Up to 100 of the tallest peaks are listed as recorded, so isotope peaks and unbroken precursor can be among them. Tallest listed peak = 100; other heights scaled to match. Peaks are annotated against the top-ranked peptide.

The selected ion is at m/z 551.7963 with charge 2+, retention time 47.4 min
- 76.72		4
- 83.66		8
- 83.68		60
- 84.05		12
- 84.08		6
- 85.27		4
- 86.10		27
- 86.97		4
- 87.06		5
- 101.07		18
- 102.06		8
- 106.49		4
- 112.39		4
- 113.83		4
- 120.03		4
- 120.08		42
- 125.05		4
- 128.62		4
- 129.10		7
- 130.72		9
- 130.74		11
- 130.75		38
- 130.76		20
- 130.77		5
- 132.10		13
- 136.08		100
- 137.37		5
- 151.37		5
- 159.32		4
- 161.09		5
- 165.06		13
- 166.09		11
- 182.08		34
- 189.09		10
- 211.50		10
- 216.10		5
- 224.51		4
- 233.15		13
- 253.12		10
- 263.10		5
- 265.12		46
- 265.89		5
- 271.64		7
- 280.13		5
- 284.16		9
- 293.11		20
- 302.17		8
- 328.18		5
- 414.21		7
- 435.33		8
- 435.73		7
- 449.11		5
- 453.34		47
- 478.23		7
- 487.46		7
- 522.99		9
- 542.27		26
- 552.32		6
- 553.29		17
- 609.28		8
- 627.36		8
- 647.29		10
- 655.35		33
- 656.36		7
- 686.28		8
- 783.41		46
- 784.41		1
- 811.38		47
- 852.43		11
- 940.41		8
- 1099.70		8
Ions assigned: y1 +L 132.10, y2 +T 233.15, b3 +REQ 414.21, b4 +Q 542.27, b4^2 271.64, b5 +L 655.35, b5^2 328.18, b6 +Q 783.41, b7^2 +S 435.73, y3-H2O 302.17, b7-H2O 852.43, a5 627.36, Imm-E-H2O 84.05, Imm-L/I 86.10, Imm-Q 101.07, Imm-E 102.06, b5+i 656.36, b6+i 784.41
Candidate: REQQLQSTL, very strong, 99%
Calculated mass: 1101.5778 Da | Precursor error: +0.2 ppm | Explained intensity: 26% | Cleavages seen: 6 of 8 | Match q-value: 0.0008 | Source protein: Microtubule-actin cross-linking factor 1, isoforms 6/7 (MACF1, O94854) | Neutral mass: 1101.578 Da | Order not shown by the fragments: R1-Q3

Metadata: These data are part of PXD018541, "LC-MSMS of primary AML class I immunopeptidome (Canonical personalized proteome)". Derived from Homo sapiens. Conditions of this sample: material: xenograft tumor from NSG mouse; clinical group: acute myeloid leukemia; extract: MHC class I peptides. The peptides under study were measured in the absence of a protease digestion step. The mass spectrometer was Q Exactive HF.